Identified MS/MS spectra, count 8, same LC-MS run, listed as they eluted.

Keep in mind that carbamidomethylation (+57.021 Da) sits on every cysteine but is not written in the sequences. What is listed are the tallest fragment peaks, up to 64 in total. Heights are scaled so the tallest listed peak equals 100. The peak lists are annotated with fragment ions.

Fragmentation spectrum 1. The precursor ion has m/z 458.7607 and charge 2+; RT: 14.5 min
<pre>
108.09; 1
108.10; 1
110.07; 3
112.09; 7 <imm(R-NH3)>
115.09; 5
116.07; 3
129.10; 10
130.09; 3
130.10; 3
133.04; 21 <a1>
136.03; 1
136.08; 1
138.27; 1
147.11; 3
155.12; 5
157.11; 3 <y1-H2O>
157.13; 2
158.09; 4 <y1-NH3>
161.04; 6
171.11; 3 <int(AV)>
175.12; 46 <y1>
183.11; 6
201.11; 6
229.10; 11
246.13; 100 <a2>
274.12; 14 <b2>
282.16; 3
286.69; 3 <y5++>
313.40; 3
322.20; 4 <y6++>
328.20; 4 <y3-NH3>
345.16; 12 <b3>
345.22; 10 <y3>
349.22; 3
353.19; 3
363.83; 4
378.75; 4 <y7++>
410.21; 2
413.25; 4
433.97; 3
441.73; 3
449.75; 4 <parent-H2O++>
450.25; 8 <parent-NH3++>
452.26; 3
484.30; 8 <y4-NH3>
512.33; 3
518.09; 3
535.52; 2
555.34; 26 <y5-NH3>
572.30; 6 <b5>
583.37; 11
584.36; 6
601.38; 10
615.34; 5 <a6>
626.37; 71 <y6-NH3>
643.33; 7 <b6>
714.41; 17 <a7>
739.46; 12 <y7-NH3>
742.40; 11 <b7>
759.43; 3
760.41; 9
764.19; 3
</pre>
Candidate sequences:
#1 CLAARAVR	0.99
PTMs: only the fixed ones | Cleavages seen: 6 of 7 | Stretches of unproven order: A4-R5

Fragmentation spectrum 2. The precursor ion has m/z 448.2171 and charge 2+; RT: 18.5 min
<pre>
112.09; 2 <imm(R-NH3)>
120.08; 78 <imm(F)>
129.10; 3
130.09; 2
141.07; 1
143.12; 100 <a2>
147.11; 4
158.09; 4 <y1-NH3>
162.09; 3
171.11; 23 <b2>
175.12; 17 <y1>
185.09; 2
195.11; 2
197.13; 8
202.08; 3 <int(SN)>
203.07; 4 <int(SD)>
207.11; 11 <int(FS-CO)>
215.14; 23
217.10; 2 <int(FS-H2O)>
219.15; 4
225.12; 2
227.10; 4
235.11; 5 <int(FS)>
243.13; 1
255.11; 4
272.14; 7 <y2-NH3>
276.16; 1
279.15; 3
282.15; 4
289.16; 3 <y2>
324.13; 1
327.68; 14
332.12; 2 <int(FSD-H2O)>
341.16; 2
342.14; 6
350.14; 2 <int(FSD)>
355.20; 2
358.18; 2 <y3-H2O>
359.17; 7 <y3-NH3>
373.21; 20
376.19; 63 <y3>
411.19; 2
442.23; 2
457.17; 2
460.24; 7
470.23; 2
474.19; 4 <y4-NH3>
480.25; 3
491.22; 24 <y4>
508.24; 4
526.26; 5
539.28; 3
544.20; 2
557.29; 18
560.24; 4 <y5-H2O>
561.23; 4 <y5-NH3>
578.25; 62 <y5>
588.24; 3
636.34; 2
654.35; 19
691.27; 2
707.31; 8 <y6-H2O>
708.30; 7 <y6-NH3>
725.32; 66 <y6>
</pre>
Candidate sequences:
#1 AVFSDSNR	0.99
PTMs: none | Cleavages seen: 6 of 7 | Stretches of unproven order: A1-V2
Probable second peptide in the scan: ELPPSPEK/2 at m/z 448.74, with y1 147.11, b2 243.13, y2 276.16, y3 373.21, y4 460.24, y5 557.29, y6 654.35

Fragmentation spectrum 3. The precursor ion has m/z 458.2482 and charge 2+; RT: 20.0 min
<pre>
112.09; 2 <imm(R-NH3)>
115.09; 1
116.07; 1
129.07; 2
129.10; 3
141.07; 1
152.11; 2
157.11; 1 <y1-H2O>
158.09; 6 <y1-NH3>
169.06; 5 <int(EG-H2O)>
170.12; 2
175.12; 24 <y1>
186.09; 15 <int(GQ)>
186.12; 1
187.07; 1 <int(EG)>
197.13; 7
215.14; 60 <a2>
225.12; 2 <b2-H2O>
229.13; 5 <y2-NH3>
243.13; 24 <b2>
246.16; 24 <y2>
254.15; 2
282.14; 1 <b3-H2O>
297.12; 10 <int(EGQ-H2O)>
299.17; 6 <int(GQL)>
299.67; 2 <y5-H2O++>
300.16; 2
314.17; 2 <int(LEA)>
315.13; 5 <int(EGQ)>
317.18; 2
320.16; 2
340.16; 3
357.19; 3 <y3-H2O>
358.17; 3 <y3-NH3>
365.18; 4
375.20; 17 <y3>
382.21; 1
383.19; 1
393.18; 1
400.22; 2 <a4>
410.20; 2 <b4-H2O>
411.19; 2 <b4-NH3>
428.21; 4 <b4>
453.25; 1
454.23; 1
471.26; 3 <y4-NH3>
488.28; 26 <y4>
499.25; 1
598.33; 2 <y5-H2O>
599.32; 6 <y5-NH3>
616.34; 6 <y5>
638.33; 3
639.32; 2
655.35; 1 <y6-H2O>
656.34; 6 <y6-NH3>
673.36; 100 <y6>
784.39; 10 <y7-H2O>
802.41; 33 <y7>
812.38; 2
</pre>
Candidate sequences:
#1 LEGQLEAR	0.99
PTMs: none | Cleavages seen: 7 of 7 | Stretches of unproven order: none

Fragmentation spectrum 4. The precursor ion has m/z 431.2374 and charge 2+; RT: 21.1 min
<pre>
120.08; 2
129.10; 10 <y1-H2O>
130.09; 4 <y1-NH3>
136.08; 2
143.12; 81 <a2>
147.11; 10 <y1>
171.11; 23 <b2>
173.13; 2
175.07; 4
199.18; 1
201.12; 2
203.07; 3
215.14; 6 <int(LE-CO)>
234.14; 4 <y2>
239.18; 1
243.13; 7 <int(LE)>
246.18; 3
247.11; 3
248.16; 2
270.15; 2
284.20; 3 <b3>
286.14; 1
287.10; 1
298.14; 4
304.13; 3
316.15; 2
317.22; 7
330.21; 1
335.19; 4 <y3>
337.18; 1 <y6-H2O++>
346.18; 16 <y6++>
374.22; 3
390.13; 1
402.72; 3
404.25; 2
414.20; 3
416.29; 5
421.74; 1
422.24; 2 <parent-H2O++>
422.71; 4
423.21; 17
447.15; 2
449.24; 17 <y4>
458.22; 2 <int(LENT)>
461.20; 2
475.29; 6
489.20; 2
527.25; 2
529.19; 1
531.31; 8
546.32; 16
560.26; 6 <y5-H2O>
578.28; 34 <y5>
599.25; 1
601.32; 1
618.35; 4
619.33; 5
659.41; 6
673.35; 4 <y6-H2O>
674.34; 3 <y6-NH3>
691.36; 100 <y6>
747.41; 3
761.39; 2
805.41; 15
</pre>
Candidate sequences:
#1 GILENTSK	0.99
PTMs: none | Cleavages seen: 6 of 7 | Stretches of unproven order: G1-I2

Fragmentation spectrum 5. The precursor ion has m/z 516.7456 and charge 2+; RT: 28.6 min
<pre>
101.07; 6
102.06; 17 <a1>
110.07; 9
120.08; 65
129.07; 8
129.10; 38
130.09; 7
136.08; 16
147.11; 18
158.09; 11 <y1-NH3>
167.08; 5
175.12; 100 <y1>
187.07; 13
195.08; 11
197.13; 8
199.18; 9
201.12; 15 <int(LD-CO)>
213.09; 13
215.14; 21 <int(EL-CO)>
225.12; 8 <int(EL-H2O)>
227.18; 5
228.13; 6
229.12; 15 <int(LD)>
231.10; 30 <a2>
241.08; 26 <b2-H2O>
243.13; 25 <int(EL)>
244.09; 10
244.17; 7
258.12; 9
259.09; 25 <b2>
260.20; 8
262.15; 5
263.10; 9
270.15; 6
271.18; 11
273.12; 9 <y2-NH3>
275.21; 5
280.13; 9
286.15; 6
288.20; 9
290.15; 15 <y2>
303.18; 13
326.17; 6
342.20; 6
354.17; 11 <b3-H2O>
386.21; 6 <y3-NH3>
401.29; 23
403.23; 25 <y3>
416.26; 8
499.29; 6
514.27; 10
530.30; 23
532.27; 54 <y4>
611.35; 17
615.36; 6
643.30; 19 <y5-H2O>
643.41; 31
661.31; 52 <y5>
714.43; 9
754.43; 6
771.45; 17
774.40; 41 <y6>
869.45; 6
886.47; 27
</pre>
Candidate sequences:
#1 EELEELDR	0.99
PTMs: none | Cleavages seen: 6 of 7 | Stretches of unproven order: none
Probable second peptide in the scan: FDQLNIQR/2 at m/z 517.27, with b2 263.10, y2 303.18, y3 416.26, y4 530.30, y6 771.45, y7 886.47

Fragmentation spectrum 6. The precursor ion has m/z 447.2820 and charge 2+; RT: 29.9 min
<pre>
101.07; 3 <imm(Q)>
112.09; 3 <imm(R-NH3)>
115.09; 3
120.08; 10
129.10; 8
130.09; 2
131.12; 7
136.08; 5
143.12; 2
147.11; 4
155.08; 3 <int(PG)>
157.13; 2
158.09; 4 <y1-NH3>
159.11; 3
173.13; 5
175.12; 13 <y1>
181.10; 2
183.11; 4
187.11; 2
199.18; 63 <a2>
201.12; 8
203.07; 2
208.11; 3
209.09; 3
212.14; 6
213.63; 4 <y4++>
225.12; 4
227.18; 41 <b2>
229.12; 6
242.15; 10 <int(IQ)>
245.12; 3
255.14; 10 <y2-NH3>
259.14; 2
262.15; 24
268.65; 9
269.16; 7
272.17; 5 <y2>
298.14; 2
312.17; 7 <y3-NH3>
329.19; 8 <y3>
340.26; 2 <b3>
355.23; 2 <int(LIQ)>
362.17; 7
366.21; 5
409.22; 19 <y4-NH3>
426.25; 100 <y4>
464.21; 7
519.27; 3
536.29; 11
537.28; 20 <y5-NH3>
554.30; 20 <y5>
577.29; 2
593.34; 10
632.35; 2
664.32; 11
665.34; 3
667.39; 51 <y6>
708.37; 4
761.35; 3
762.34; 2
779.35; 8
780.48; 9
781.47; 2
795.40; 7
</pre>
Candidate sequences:
#1 LLIQPGPR	0.99
PTMs: none | Cleavages seen: 6 of 7 | Stretches of unproven order: none

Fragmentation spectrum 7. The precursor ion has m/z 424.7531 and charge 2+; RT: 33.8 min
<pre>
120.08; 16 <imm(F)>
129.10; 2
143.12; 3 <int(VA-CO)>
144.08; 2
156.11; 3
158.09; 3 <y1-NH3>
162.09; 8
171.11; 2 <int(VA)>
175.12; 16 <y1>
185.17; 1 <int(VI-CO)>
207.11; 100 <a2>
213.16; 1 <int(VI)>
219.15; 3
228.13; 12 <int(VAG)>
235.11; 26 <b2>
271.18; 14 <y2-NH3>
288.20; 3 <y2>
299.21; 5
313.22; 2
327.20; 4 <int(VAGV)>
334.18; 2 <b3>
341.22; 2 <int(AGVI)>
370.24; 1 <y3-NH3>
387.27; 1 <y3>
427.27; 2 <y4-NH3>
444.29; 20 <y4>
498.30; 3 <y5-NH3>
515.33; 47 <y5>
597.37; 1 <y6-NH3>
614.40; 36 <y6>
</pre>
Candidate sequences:
#1 SFVAGVIR	0.99
PTMs: none | Cleavages seen: 6 of 7 | Stretches of unproven order: S1-F2

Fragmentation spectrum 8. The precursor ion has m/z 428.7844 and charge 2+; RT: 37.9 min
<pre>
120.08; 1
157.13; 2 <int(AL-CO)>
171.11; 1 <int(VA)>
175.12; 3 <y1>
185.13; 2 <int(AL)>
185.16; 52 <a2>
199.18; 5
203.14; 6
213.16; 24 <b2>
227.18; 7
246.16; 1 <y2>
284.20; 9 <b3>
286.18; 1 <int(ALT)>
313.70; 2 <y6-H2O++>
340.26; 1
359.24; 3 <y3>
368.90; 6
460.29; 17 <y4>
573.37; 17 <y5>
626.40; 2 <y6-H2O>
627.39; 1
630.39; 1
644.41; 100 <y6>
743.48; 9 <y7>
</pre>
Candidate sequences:
#1 LVALTLAR	0.99
PTMs: none | Cleavages seen: 7 of 7 | Stretches of unproven order: none

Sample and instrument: Sample details: run type: standard. Fragmentation was done with HCD. Source: synthetic peptides.